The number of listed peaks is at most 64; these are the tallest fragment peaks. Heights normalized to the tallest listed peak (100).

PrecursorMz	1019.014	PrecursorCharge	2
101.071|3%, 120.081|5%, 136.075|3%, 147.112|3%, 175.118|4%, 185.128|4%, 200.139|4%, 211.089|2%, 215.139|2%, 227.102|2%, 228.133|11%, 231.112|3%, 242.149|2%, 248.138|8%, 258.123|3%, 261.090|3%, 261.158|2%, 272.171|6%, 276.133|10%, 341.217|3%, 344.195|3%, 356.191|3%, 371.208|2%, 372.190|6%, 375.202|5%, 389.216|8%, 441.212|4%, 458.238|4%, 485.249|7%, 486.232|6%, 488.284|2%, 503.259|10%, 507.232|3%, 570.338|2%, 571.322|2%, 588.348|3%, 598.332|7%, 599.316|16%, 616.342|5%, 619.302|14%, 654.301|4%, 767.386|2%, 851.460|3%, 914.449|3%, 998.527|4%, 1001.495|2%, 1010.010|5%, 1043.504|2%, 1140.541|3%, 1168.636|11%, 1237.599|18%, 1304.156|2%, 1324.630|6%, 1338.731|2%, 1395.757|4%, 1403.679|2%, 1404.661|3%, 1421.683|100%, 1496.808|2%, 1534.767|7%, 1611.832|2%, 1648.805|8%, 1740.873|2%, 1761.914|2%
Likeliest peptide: QFLNLPSPPEFLFATC(+57.02)R [firm]
Chemical formula: C95H141N23O25S | Calculated monoisotopic mass: 2036.0190 Da | Explained intensity: 79% | From protein: Uncharacterized protein LOC116288521 (LOC116288521, A0A6P8HF40) | Location: 25-41 | Precursor neutral mass: 2036.013 Da | Order not fixed by the main ion series: Q1-F2, P9-E10, A14-C16
Ion assignments:
ion	m/z
a1	101.071
imm F	120.081
y1	175.118
int(LN-CO)	200.139
int(PE)	227.102
int(LN)	228.133
a2	248.138
b2-H2O	258.123
int(FL)	261.158
b2	276.133
int(LNL)	341.217
b3-H2O	371.208
b3-NH3	372.190
int(FLN)	375.202
b3	389.216
b4-H2O	485.249
b4-NH3	486.232
int(FLNL)	488.284
b4	503.259
y4	507.232
a5	588.348
b5-H2O	598.332
b5-NH3	599.316
b5	616.342
y10(2+)	619.302
y5	654.301
y6	767.386
y7	914.449
precursor-H2O(2+)	1010.010
y9	1140.541
y10	1237.599
y11	1324.630
y12-H2O	1403.679
y12-NH3	1404.661
y12	1421.683
y13	1534.767
y14	1648.805

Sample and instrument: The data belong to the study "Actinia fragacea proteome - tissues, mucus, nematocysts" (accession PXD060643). Taxonomy: Actinia fragacea. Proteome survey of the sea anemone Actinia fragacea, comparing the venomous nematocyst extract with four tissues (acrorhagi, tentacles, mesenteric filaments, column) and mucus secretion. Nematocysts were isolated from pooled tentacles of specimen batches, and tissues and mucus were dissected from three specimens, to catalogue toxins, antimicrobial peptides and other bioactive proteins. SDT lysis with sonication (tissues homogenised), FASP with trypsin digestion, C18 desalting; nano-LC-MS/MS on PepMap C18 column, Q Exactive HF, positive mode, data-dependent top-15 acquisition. Conditions of this sample: material: nematocysts; extract: SDT buffer protein extract, trypsin digest. The enzyme used for digestion was trypsin. Recorded on Q Exactive HF.